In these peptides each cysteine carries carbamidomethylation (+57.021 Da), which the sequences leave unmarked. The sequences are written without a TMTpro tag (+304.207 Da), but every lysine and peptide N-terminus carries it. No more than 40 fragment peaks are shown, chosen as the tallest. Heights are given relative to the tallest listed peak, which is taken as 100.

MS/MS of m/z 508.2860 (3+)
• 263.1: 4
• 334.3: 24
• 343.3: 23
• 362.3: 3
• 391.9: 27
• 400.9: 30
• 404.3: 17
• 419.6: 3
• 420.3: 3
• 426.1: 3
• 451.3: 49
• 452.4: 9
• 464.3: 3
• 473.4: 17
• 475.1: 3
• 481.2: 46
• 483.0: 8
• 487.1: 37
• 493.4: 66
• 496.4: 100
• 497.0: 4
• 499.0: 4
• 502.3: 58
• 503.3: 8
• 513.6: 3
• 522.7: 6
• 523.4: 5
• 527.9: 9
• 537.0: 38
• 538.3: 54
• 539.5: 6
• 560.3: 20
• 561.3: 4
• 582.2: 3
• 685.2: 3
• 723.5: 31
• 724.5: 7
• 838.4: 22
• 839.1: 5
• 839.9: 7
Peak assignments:
| m/z | ion |
|---|---|
| 451.3 | y_1 |
| 538.3 | y_2 |
| 343.3 | y_3^2 |
| 400.9 | y_4^2 |
| 404.3 | b_1 |
| 723.5 | b_4 |
| 362.3 | b_4^2 |
| 838.4 | b_5 |
| 493.4 | b_6^2 |
| 537.0 | b_7^2 |
| 391.9 | y_4-18^2 |
| 473.4 | y_5-18^2 |
| 527.9 | b_7-18^2 |
| 560.3 | y_7^2 or b_3 |
| 502.3 | precursor-18^3 |
| 452.4 | y_1 isotope |
| 539.5 | y_2 isotope |
| 724.5 | b_4 isotope |
Best match: VVGYDM(+15.99)SK
Confidence: secure, 99%
PTMs: oxidation on M6
Theoretical neutral mass: 1521.8358 Da
Intensity explained: 63%
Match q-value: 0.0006
From protein: Sterol carrier protein 2 (Scp2, P32020)
Protein positions: 275-282
Organism: Mus musculus
Residues the ladder does not order: V2-Y4

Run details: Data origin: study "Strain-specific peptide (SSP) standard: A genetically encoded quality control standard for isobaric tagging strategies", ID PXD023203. The sample is from Mus musculus. Sample conditions: material: liver; mixed channels: liver from 8 mouse strains (129S1/SvImJ, A/J, C57BL/6J, CAST/EiJ, NOD/ShiLtJ, NZO/HlLtJ, PWK/PhJ, WSB/EiJ). Peptides were generated by digestion with trypsin. Recorded with CID fragmentation (instrument: Orbitrap Eclipse). Low-resolution MS/MS; allow 0.5 m/z on fragment masses.